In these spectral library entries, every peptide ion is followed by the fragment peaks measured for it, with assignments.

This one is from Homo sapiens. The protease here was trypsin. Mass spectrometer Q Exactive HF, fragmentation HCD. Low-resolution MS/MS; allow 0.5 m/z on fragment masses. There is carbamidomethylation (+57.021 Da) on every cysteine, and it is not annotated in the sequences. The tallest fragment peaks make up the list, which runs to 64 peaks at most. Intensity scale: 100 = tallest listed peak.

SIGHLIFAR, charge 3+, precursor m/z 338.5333
122.12 16
128.14 18
129.10 8
130.15 7
136.09 21
150.12 15
152.09 9
153.11 7
155.08 8
158.06 24
166.14 6
167.17 56
173.12 100 a2
174.15 9
175.08 89 y1
178.06 50
179.12 8
181.16 7
187.24 7
191.09 12
195.06 90
196.05 17
197.15 75 y3(2+)
199.24 16
206.15 16
207.24 7
209.12 16
219.18 11
223.22 20
224.22 9
225.08 26
227.10 21
229.24 23
233.18 14
246.15 14 y2
251.17 12
261.14 11
266.14 6
267.08 7
274.12 9
276.24 7
278.13 8
279.16 10
280.15 6
290.21 12
292.13 21
293.18 10
302.20 11
303.10 16
308.11 31
309.15 8
310.19 11 y5(2+)
320.16 28
321.16 30
358.21 6
376.19 21
378.87 9 y6(2+)
389.76 10
393.24 30 y3
394.30 6 y3 isotope
506.27 51 y4
507.25 10 y4 isotope
619.36 60 y5
620.42 29 y5 isotope
Estimated probability: 99%

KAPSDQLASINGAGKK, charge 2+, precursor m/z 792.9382
129.10 45 y1-18
130.16 35
136.11 19
147.14 57 y1
169.17 17
171.15 13
199.14 13
200.18 11
217.16 13
218.17 35
227.09 12
228.21 19
244.13 13
245.16 12
275.16 39 y2
298.17 16
299.14 11
332.21 96 y3
366.20 25 b4-18
397.27 11
406.31 10 b8(2+)
429.27 15
445.28 54
514.32 24
542.33 10
558.42 17
571.39 25
572.28 10
599.31 23 a6
629.37 11
684.86 21
728.48 25
769.53 13
770.44 12
783.97 30 prec-18(2+)
811.42 15 b8
831.35 11
843.43 10
928.44 14
956.43 16
986.62 22
999.47 31
1009.52 17
1010.58 10
1011.57 10 b10
1027.53 100
1028.53 18
1094.61 10
1112.58 69
1113.60 16
1122.60 10
1125.65 9 b11
1140.57 66
1141.57 15
1225.66 50
1253.68 23 b13
1282.71 14 a14
1310.64 19 b14
1339.66 22
1367.68 28 y14-18
1368.71 14
1410.71 40
1411.67 10
1438.75 10 b15
Estimated probability: 99%